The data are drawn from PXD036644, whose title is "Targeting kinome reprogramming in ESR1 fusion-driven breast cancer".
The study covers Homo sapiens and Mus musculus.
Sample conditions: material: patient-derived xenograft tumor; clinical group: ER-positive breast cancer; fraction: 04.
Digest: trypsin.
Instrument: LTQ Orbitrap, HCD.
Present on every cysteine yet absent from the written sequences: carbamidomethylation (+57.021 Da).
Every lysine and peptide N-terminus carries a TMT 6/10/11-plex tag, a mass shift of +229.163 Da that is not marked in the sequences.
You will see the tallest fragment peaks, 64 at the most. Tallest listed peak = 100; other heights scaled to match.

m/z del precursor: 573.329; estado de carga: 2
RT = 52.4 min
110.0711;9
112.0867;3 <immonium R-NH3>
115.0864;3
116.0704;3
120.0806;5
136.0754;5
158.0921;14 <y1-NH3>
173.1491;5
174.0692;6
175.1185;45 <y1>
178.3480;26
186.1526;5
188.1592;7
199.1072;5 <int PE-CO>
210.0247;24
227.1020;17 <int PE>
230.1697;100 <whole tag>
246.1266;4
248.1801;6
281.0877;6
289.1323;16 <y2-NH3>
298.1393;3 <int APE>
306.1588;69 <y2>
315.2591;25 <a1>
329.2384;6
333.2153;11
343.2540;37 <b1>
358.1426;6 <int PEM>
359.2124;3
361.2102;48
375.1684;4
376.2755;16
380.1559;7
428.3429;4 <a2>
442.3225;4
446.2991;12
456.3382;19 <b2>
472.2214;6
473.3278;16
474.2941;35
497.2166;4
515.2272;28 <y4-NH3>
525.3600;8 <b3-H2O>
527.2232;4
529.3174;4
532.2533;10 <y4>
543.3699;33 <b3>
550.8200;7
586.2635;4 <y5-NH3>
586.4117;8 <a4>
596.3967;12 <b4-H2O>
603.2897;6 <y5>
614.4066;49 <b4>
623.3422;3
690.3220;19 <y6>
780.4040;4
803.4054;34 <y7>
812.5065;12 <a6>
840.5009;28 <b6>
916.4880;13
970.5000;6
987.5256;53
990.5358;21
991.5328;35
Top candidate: IISAPEMR [almost certain, 99%]
Mods: only the fixed ones | Formula: C47[13C]4H89N12[15N]O14S | Matched intensity: 58% | Bonds covered: 6 of 7 | Protein: Insulin-like growth factor-binding protein 5 (IGFBP5, P24593) | Position in protein: 177-184 | Organism: Homo sapiens | Measured neutral mass: 1144.643 Da